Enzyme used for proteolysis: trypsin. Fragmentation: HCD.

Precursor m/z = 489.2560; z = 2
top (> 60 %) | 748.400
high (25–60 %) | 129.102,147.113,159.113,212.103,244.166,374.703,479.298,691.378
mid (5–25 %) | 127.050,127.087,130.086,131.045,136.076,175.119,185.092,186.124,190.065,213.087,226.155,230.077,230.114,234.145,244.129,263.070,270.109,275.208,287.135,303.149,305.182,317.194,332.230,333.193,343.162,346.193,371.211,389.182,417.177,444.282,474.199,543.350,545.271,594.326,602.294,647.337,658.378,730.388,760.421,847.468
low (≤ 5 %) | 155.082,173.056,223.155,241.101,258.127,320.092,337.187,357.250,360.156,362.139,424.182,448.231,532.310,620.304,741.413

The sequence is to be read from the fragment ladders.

Since the precursor at m/z 489.2560 has charge 2+, its neutral mass is 976.497 Da.

The y series goes from the C-terminus, and its starting value is water plus a proton (19.018):
y1 147.113: +128.095 = K
y2 275.208: +128.095 = K
y3 332.230: +57.022 = G
y4 479.298: +147.068 = F
y5 594.326: +115.028 = D
y6 691.378: +97.052 = P
y7 748.400: +57.022 = G
y8 847.468: +99.068 = V
Step from the last y ion to MH+: 130.04 = S with the terminal +43.01

b ions, from the N-terminus, starting at a proton (1.007):
b1 131.045: +130.038 = S with the terminal +43.01
b2 230.114: +99.069 = V
b3 287.135: +57.021 = G

Match: [+43.0058]-SVGPDFGKK, calculated mass 976.498 Da.

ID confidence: 99%
Ions assigned: y1 at 147.113, y2 at 275.208, y3 at 332.230, y4 at 479.298, y5 at 594.326, y6 at 691.378, y6 2+ at 346.193, y7 at 748.400, y7 2+ at 374.703, y8 at 847.468, b1 at 131.045, b2 at 230.114, b3 at 287.135, y1-H2O at 129.102, y1-NH3 at 130.086, y6-H2O 2+ at 337.187, y7-H2O at 730.388, b2-H2O at 212.103, GP-CO internal at 127.087, GP internal at 155.082, PD-CO internal at 185.092, GK internal at 186.124, PD internal at 213.087, GPD internal at 270.109, FGK internal at 333.193, PDF internal at 360.156, GPDF internal at 417.177, PDFGK internal at 545.271